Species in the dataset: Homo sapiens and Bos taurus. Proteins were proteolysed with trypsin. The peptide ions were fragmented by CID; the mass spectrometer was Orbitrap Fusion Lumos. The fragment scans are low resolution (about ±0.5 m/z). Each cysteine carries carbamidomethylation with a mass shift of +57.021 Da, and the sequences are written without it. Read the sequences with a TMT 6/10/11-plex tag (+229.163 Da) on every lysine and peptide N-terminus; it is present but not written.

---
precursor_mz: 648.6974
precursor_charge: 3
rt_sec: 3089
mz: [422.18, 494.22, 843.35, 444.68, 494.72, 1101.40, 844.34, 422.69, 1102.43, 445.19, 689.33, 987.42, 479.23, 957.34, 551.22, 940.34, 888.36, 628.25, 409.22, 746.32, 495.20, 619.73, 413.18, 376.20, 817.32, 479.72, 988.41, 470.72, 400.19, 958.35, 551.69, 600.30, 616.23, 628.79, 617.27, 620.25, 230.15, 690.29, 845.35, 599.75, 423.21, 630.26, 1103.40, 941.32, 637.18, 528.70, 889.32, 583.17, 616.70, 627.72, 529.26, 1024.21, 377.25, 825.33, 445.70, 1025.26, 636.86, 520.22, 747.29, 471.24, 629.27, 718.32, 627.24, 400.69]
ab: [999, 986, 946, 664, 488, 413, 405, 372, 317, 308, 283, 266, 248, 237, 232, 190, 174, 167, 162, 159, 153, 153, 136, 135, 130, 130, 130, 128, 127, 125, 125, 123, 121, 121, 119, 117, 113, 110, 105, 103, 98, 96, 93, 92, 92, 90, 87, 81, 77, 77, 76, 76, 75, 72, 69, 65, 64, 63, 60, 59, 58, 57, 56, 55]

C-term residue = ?
K, that is, lysine.

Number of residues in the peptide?
It has 16 residues.

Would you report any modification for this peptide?
No, none.

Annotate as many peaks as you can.
376.20	y1 +K
689.33	y4 +PDT
746.32	y5 +G
843.35	y6 +P
422.18	y6^2+
957.34	y7 +N
479.23	y7^2+
528.70	y8^2+ +V
718.32	b6
817.32	b7 +V
888.36	b8 +A
444.68	b8^2+
987.42	b9 +V
494.22	b9^2+
1101.40	b10 +N
551.22	b10^2+
599.75	b11^2+ +P
628.25	b12^2+ +G
825.33	y6-18
940.34	y7-17
747.29	y5 isotope
844.34	y6 isotope
889.32	b8 isotope
941.32	y7-17 isotope
958.35	y7 isotope
988.41	b9 isotope
1102.43	b10 isotope

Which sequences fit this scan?
1. ASASATVAVNPGPDTK - 0.99